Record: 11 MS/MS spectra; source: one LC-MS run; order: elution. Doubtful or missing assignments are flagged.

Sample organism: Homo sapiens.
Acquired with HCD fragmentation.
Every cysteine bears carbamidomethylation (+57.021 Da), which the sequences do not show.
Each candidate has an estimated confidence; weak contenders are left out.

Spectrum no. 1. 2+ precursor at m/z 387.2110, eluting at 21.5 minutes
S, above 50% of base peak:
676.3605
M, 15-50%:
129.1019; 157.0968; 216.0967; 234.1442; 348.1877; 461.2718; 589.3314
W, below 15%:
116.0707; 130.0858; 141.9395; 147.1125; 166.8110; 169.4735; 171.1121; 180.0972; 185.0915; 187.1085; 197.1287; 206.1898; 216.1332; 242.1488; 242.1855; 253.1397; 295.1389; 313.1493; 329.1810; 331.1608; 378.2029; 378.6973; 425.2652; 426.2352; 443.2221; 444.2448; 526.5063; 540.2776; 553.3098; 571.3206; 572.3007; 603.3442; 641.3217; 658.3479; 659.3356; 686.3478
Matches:
1) PSQLNSK (0.99)
Chemical formula: C32H56N10O12 | Error: -0.6 ppm | Share of listed intensity explained: 91% | Protein match: THUMP domain-containing protein 1 (THUMPD1, Q9NXG2) | Protein positions: 274-280
Marked peaks:
y1-18	129.1019
y1-17	130.0858
y1	147.1125
a2	157.0968
b2	185.0915
int(SQ)	216.0967
y2-18	216.1332
y2	234.1442
int(QL)	242.1488
b3-18	295.1389
b3	313.1493
int(SQL)	329.1810
y3-17	331.1608
y3	348.1877
p-18^2+	378.2029
p-17^2+	378.6973
b4	426.2352
int(SQLN)	443.2221
y4-17	444.2448
y4	461.2718
b5	540.2776
y5-18	571.3206
y5-17	572.3007
y5	589.3314
y6-18	658.3479
y6-17	659.3356
y6	676.3605

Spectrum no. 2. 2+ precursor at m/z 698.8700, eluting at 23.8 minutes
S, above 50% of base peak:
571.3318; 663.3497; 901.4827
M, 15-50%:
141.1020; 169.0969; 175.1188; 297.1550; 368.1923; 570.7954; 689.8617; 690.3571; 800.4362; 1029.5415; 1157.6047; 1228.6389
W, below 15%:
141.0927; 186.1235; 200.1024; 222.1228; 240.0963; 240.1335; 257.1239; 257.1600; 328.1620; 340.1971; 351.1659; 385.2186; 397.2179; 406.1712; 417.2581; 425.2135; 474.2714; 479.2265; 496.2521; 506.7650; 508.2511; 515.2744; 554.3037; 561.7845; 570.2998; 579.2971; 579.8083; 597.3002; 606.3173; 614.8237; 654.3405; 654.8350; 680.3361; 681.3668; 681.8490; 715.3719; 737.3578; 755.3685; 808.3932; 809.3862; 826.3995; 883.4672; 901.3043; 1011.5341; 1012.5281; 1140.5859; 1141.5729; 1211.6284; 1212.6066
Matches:
1) APAQQTTQPGGGKR (0.99)
Chemical formula: C57H97N21O20 | Error: +2.6 ppm | Share of listed intensity explained: 91% | Protein match: THUMP domain-containing protein 1 (THUMPD1, Q9NXG2) | Protein positions: 3-16
Marked peaks:
a2	141.1020
b2	169.0969
y1	175.1188
int(GK)	186.1235
int(AQ)	200.1024
b3-18	222.1228
b3	240.1335
int(QQ)	257.1239
int(PAQ)	297.1550
int(AQQ)	328.1620
a4	340.1971
b4-17	351.1659
b4	368.1923
int(PGGGK)	397.2179
y4	417.2581
int(PAQQ)	425.2135
y5	474.2714
b5-17	479.2265
b5	496.2521
y10-17^2+	506.7650
y10^2+	515.2744
y6-17	554.3037
y11-18^2+	570.2998
y11-17^2+	570.7954
y6	571.3318
y11^2+	579.2971
b6	597.3002
y12-17^2+	606.3173
y12^2+	614.8237
y13-18^2+	654.3405
y13-17^2+	654.8350
y13^2+	663.3497
b7-18	680.3361
p-18^2+	689.8617
p-17^2+	690.3571
y8	800.4362
b8-18	808.3932
b8-17	809.3862
b8	826.3995
y9-18	883.4672
y9	901.4827
y10-18	1011.5341
y10-17	1012.5281
y10	1029.5415
y11-17	1140.5859
y11	1157.6047
y12	1228.6389

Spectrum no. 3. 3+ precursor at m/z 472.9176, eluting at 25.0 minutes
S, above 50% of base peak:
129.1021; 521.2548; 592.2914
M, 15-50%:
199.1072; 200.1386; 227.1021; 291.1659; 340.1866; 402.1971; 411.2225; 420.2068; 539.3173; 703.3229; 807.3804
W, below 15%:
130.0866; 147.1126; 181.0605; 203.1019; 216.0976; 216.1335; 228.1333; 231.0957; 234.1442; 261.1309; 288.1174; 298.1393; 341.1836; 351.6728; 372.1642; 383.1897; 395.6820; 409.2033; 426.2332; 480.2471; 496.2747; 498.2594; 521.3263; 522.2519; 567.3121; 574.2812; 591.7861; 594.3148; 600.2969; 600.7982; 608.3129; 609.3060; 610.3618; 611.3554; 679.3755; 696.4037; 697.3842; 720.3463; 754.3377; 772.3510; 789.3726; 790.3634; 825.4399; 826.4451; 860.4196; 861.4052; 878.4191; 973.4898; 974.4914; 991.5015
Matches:
1) AKPELASQATEGSK (0.99)
Chemical formula: C59H101N17O23 | Error: +3.8 ppm | Share of listed intensity explained: 86% | Protein match: THUMP domain-containing protein 1 (THUMPD1, Q9NXG2) | Protein positions: 333-346
Marked peaks:
y1-18	129.1021
y1-17	130.0866
y1	147.1126
int(PE-28)	199.1072
b2	200.1386
int(TE-28)	203.1019
int(SQ)	216.0976
y2-18	216.1335
int(PE)	227.1021
int(TE)	231.0957
y2	234.1442
y5^2+	261.1309
int(TEG)	288.1174
y3	291.1659
int(PEL)	340.1866
y7-18^2+	351.6728
y8-17^2+	395.6820
y4-18	402.1971
b4-17	409.2033
int(PELA)	411.2225
y4	420.2068
b4	426.2332
y5	521.2548
b5	539.3173
y6-18	574.2812
y6	592.2914
y12-18^2+	600.2969
y12-18^2+ isotope	600.7982
y12^2+	609.3060
b7-18	679.3755
b7	697.3842
y7-17	703.3229
y7	720.3463
y8-18	789.3726
y8	807.3804
b8	825.4399
b8 isotope	826.4451
y9	878.4191
y10-18	973.4898
y10	991.5015

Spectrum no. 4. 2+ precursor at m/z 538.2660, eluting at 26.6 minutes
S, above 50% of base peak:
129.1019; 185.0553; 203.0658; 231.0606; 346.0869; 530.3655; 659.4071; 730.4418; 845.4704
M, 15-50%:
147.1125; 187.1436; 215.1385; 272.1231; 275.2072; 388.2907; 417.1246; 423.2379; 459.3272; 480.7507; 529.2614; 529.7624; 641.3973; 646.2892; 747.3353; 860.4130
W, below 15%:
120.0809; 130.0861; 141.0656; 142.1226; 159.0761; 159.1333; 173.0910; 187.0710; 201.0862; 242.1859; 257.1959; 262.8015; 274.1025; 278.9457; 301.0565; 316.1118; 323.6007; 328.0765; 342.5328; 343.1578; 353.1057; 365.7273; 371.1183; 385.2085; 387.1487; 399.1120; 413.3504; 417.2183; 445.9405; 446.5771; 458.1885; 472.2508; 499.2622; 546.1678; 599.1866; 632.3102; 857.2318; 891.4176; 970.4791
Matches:
1) DDDAEAALKK (0.99)
Chemical formula: C44H74N12O19 | Error: -1.7 ppm | Share of listed intensity explained: 76% | Protein match: THUMP domain-containing protein 1 (THUMPD1, Q9NXG2) | Protein positions: 92-101
Marked peaks:
y1-18	129.1019
y1-17	130.0861
y1	147.1125
int(DA-28)	159.0761
int(AE-28)	173.0910
int(DA)	187.0710
int(AE)	201.0862
a2	203.0658
b2	231.0606
int(LK)	242.1859
y2-18	257.1959
int(AEA)	272.1231
y2	275.2072
int(DAE)	316.1118
b3-18	328.0765
int(AEAA)	343.1578
b3	346.0869
y7^2+	365.7273
int(EAAL)	385.2085
int(DAEA)	387.1487
y3	388.2907
b4-18	399.1120
b4	417.1246
y8^2+	423.2379
y4	459.3272
y9^2+	480.7507
p-18^2+	529.2614
p-18^2+ isotope	529.7624
y5	530.3655
b5	546.1678
b6-18	599.1866
y6-18	641.3973
y6	659.4071
y7	730.4418
y8	845.4704

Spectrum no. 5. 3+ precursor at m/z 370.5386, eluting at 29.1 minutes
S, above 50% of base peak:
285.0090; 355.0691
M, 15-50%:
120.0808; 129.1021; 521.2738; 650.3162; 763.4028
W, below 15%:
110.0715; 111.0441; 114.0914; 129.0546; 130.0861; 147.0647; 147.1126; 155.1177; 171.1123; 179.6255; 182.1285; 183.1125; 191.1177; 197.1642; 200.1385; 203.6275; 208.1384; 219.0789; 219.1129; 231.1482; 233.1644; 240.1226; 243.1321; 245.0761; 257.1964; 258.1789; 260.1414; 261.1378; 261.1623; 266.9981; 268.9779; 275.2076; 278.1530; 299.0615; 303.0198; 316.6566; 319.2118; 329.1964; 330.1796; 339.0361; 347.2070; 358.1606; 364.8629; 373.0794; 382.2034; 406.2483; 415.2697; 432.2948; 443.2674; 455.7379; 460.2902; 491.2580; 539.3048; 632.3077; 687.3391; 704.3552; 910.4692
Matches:
1) KAFLEDMKK (0.99)
Chemical formula: C50H84N12O14S | Error: -1.0 ppm | Share of listed intensity explained: 50% | Protein match: THUMP domain-containing protein 1 (THUMPD1, Q9NXG2) | Protein positions: 170-178
Marked peaks:
immonium F	120.0808
y1-18	129.1021
y1-17	130.0861
y1	147.1126
b2-18	182.1285
b2-17	183.1125
b2	200.1385
y3^2+	203.6275
y2-18	257.1964
y2-17	258.1789
y4^2+	261.1378
y2	275.2076
y5-18^2+	316.6566
a3	319.2118
b3-18	329.1964
b3-17	330.1796
b3	347.2070
int(LED)	358.1606
p-17^3+	364.8629
y6^2+	382.2034
y3	406.2483
a4	432.2948
b4-17	443.2674
y7^2+	455.7379
b4	460.2902
y8^2+	491.2580
y4	521.2738
y5-18	632.3077
y5	650.3162
b6-17	687.3391
b6	704.3552
y6	763.4028
y7	910.4692

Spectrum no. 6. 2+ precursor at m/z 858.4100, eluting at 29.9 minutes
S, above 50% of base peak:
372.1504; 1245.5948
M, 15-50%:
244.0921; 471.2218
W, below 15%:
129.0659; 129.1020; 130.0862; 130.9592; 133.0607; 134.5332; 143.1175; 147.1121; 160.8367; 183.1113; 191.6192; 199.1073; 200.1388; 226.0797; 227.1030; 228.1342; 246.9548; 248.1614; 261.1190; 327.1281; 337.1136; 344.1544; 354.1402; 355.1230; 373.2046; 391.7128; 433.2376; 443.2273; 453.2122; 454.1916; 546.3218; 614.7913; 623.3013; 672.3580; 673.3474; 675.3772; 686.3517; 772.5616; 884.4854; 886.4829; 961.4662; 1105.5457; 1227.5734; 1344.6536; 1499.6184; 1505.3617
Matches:
1) NQ(+0.98)QVPENTEELGQTK (0.65)
2) N(+0.98)QQVPENTEELGQTK (0.30)
The fragments leave the site open.
Protein match: THUMP domain-containing protein 1 (THUMPD1, Q9NXG2) | Protein positions: 306-320
Marked peaks, taking the likeliest candidate:
y1-18	129.1020
y1-17	130.0862
y1	147.1121
int(PE-28)	199.1073
int(QV-28)	200.1388
b2-18	226.0797
int(PE)	227.1030
int(QV)	228.1342
b2	244.0921
y2	248.1614
a3	344.1544
b3-18	354.1402
b3-17	355.1230
b3	372.1504
y4	433.2376
a4	443.2273
b4-18	453.2122
b4-17	454.1916
b4	471.2218
y5	546.3218
y11-17^2+	614.7913
y11^2+	623.3013
y11-18	1227.5734
y11	1245.5948
y12	1344.6536

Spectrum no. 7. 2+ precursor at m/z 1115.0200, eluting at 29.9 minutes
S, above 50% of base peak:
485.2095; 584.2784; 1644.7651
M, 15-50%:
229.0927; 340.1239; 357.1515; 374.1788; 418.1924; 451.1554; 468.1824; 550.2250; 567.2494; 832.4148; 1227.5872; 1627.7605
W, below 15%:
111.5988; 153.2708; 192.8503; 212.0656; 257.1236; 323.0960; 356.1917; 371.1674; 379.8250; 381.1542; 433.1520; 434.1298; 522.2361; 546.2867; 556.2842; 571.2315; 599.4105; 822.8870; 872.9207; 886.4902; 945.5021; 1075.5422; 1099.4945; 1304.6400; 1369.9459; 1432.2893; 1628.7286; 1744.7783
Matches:
1) NNQQVPENTEELGQTKPTSN at M+1 (0.90)
Chemical formula: C90H146N28O38 | Share of listed intensity explained: 71% | Protein match: THUMP domain-containing protein 1 (THUMPD1, Q9NXG2) | Protein positions: 305-324
Marked peaks:
b2-17	212.0656
b2	229.0927
int(QQ)	257.1236
b3-17	340.1239
int(QQV)	356.1917
b3	357.1515
int(NQQ)	371.1674
y4	418.1924
b4-17	468.1824
b4	485.2095
y5	546.2867
a5	556.2842
b5-17	567.2494
int(PENTE)	571.2315
b5	584.2784
y15^2+	822.8870
y8	832.4148
y9	945.5021
y12	1304.6400
y15	1644.7651

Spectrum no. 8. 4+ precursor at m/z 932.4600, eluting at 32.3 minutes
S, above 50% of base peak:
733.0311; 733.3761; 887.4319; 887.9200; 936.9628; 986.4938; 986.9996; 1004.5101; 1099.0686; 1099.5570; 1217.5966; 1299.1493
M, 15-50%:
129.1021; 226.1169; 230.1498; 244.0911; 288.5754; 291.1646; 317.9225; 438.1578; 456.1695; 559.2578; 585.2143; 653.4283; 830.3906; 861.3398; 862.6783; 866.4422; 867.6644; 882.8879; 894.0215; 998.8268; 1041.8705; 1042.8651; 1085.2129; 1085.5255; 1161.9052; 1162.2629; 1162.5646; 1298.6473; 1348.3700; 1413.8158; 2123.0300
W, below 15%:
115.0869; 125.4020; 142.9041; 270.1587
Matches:
1) ENTEELGQTKPTSNPQVVNEGGAKPELASQATEGSK at M+1 (0.90)
Chemical formula: C154H253N45O62 | Share of listed intensity explained: 47% | Protein match: THUMP domain-containing protein 1 (THUMPD1, Q9NXG2) | Protein positions: 311-346
Marked peaks:
y1-18	129.1021
b2	244.0911
y3	291.1646
b4-18	456.1695
b5-18	585.2143
y22^3+	733.0311
y18^2+	887.4319
y19^2+	936.9628
y20^2+	986.4938
y20^2+ isotope	986.9996
y31^3+	1041.8705
y22^2+	1099.0686
y12	1217.5966
y26^2+	1298.6473
y26^2+ isotope	1299.1493

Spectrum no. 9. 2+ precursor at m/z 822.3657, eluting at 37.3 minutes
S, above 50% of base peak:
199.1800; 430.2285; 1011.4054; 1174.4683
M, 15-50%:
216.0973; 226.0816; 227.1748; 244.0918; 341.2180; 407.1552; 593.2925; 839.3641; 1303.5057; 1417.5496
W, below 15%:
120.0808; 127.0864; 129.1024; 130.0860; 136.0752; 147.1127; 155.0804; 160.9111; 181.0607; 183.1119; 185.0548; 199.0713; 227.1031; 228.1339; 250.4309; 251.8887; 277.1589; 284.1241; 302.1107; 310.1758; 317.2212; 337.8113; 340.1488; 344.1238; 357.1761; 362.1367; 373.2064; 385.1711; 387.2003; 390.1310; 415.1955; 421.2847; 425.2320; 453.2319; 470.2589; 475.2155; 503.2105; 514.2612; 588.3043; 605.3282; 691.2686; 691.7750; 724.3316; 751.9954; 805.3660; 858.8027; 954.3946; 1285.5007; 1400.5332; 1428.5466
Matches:
1) LLNEYGDDMYGPEK (0.99)
Chemical formula: C72H106N16O26S | Error: -1.0 ppm | Share of listed intensity explained: 89% | Protein match: THUMP domain-containing protein 1 (THUMPD1, Q9NXG2) | Protein positions: 64-77
Marked peaks:
int(GP-28)	127.0864
y1-18	129.1024
y1-17	130.0860
immonium Y	136.0752
y1	147.1127
int(GP)	155.0804
a2	199.1800
int(NE-28)	216.0973
int(NE-18)	226.0816
int(PE)	227.1031
b2	227.1748
int(LN)	228.1339
int(NE)	244.0918
int(GPE)	284.1241
b3	341.2180
int(LNE)	357.1761
y3	373.2064
int(NEY)	407.1552
y4	430.2285
b4-17	453.2319
b4	470.2589
y5	593.2925
y6	724.3316
b7	805.3660
y7	839.3641
y8	954.3946
y9	1011.4054
y10	1174.4683
y11-18	1285.5007
y11	1303.5057
y12-17	1400.5332
y12	1417.5496

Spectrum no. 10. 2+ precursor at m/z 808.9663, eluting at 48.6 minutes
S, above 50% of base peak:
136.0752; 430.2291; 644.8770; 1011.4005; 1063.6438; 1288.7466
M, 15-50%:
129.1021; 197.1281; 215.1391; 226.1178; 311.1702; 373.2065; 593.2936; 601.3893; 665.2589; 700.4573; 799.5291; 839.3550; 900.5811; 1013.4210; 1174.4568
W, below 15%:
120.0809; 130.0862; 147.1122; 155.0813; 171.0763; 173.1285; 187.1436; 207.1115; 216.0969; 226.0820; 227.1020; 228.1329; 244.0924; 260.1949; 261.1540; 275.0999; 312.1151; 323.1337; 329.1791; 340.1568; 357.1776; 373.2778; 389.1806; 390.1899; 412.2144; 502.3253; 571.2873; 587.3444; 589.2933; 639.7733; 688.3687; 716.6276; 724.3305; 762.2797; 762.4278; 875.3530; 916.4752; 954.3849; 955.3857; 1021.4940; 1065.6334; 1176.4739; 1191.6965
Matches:
1) LTNPQYTVVVEIIK (0.99)
Chemical formula: C75H125N17O22 | Error: -0.3 ppm | Share of listed intensity explained: 58% | Protein match: THUMP domain-containing protein 1 (THUMPD1, Q9NXG2) | Protein positions: 232-245
Marked peaks:
y1-18	129.1021
y1-17	130.0862
immonium Y	136.0752
y1	147.1122
a2	187.1436
b2-18	197.1281
b2	215.1391
int(TN)	216.0969
int(PQ)	226.1178
y2	260.1949
b3-18	311.1702
b3	329.1791
y3	373.2778
int(PQY)	389.1806
y4	502.3253
y10-18^2+	587.3444
int(PQYTV)	589.2933
y5	601.3893
y11^2+	644.8770
int(PQYTVV)	688.3687
y6	700.4573
y7	799.5291
y8	900.5811
y9	1063.6438
y10	1191.6965
y11	1288.7466

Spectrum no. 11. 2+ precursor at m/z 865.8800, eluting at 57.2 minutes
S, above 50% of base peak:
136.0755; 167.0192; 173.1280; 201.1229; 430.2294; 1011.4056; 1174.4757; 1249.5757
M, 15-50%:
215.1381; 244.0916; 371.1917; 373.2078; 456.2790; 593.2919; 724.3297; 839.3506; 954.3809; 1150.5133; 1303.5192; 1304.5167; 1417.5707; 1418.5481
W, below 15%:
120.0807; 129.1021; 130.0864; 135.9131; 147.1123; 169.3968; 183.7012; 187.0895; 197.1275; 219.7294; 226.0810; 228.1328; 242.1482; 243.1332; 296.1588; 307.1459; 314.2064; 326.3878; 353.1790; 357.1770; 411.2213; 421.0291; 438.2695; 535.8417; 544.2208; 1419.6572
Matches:
1) SLLNEYGDDMYGPEK (0.99)
Chemical formula: C75H111N17O28S | Error: -2.9 ppm | Share of listed intensity explained: 65% | Protein match: THUMP domain-containing protein 1 (THUMPD1, Q9NXG2) | Protein positions: 63-77
Marked peaks:
y1-18	129.1021
y1-17	130.0864
immonium Y	136.0755
y1	147.1123
a2	173.1280
b2	201.1229
int(NE-18)	226.0810
int(LN)	228.1328
int(NE)	244.0916
b3	314.2064
int(LNE)	357.1770
y3	373.2078
b4-17	411.2213
y4	430.2294
y5	593.2919
y6	724.3297
y7	839.3506
y8	954.3809
y9	1011.4056
y10	1174.4757
y11	1303.5192
y11 isotope	1304.5167
y12	1417.5707